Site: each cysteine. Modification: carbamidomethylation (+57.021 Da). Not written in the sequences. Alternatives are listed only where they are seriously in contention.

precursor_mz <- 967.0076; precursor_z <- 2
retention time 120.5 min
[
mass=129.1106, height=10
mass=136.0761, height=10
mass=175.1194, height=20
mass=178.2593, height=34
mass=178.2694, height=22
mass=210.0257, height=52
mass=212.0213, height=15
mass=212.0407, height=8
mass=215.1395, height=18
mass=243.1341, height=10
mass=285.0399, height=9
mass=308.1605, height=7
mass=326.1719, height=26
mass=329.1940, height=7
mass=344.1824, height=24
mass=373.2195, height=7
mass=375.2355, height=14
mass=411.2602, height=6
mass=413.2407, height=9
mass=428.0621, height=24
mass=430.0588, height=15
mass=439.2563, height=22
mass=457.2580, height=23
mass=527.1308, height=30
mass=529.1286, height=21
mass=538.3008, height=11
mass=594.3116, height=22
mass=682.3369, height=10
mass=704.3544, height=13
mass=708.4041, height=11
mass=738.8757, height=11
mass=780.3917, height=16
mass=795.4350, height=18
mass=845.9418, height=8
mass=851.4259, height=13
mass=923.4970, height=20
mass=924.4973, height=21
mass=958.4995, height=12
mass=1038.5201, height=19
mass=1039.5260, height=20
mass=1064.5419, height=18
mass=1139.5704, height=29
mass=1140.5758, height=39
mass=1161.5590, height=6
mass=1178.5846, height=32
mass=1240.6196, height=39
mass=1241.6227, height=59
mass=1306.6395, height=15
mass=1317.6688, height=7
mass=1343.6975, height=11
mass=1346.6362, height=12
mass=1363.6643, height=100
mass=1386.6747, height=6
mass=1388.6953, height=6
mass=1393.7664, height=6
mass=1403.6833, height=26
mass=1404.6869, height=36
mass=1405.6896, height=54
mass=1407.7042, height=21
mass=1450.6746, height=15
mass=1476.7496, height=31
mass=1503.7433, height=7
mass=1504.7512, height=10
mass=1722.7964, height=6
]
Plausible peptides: {"EITLLGQNVNAWHGAGPR": 0.99}
Mods: none | Error: +2.1 ppm | Share of listed intensity explained: 34% | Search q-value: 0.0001 | Protein: tRNA-2-methylthio-N(6)-dimethylallyladenosine synthase (miaB, Q2KD88) | Protein positions: 221-238 | Order not fixed by the main ion series: E1-I2, V9-N10, G14-A15, G16-P17
Annotated peaks: 175.1194 = y1 | 215.1395 = a2 | 243.1341 = b2 | 326.1719 = b3-H2O | 329.1940 = y3 | 344.1824 = b3 | 439.2563 = b4-H2O | 594.3116 = y6 | 682.3369 = y13++ | 780.3917 = y7 | 845.9418 = y16++ | 851.4259 = y8 | 958.4995 = p-NH3++ | 1064.5419 = y10 | 1161.5590 = y11-NH3 | 1178.5846 = y11 | 1306.6395 = y12 | 1346.6362 = y13-NH3 | 1363.6643 = y13 | 1476.7496 = b13

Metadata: Sample species: Rhizobium etli CFN 42. Recorded for this sample: strain: CFN42; material: free-living cells; setting: free-living culture; time: 6 h growth; medium: minimal medium with ammonium chloride and succinate. The protease here was trypsin. Instrument: LTQ; fragmentation: HCD.